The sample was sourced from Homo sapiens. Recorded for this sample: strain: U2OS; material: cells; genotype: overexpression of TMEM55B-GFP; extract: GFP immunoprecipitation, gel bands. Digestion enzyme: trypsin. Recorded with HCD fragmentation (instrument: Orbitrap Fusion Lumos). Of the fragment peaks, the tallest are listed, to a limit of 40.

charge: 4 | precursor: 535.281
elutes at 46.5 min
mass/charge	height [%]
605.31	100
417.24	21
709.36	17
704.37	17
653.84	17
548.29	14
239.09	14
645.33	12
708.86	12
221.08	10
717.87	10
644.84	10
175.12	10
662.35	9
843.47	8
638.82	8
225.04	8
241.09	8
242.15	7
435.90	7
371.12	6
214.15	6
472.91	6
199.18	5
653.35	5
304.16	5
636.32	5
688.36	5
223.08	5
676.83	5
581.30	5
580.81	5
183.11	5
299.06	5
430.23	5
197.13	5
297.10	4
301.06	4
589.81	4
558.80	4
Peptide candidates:
1. QLIQDKDHLSQQVGMLER: 99%
PTMs: none | Calculated mass: 2137.0950 Da | Cleavages seen: 10 of 17 | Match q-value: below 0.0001 | Taxon: Homo sapiens | Neutral mass: 2137.095 Da | Stretches of unproven order: Q1-L2, I3-H8, L9-S10
Assigned peaks: 175.12 is y1; 304.16 is y2; 417.24 is y3; 548.29 is y4; 605.31 is y5; 704.37 is y6; 580.81 is y10++; 242.15 is b2; 589.81 is b10++; 653.84 is b11++; 717.87 is b12++; 644.84 is b11-H2O++; 645.33 is b11-NH3++; 708.86 is b12-H2O++; 709.36 is b12-NH3++; 214.15 is a2